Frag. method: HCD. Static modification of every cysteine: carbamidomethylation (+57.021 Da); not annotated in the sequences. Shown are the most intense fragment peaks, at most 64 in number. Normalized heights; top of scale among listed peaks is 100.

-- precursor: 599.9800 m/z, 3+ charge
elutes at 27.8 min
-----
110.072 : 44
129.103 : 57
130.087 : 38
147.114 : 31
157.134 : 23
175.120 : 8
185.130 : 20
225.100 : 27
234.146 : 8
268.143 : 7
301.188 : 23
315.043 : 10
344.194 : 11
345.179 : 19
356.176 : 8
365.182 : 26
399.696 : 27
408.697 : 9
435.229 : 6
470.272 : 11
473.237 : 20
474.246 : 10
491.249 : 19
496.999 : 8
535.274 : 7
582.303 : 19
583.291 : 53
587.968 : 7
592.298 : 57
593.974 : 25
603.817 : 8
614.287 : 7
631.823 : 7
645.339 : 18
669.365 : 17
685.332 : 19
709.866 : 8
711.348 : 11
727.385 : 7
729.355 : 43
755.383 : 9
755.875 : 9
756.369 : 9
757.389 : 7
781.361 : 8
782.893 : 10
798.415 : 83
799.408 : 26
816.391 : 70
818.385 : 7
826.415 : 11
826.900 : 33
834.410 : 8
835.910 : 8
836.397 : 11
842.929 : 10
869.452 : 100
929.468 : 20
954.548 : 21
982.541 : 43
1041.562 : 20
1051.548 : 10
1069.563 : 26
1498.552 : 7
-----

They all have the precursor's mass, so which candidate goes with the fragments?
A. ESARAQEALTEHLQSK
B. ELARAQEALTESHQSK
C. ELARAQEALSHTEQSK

Answer: C
Ion types: b and y; matched: 4 for A, 13 for B and 19 for C.

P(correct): 0.99
Explained peaks:
869.452: b8
798.415: b7
816.391: y7
592.298: y5
129.103: y1-H2O
110.072: H immonium
729.355: y6
982.541: b9
130.087: y1-NH3
147.114: y1
225.100: int SH
399.696: y7-H2O^2
1069.563: b10
365.182: y6^2
593.974: p-H2O^3
157.134: int LA-CO
954.548: a9
185.130: int LA
929.468: y8
473.237: y4-H2O
345.179: y3-NH3
491.249: y4
645.339: b12-H2O^2
669.365: b6
470.272: b4
711.348: y6-H2O
344.194: y3-H2O
826.415: b15^2
1051.548: b10-H2O
782.893: b14^2
408.697: y7^2
603.817: b11^2
234.146: y2
356.176: y6-H2O^2
709.866: b13-H2O^2
435.229: b8^2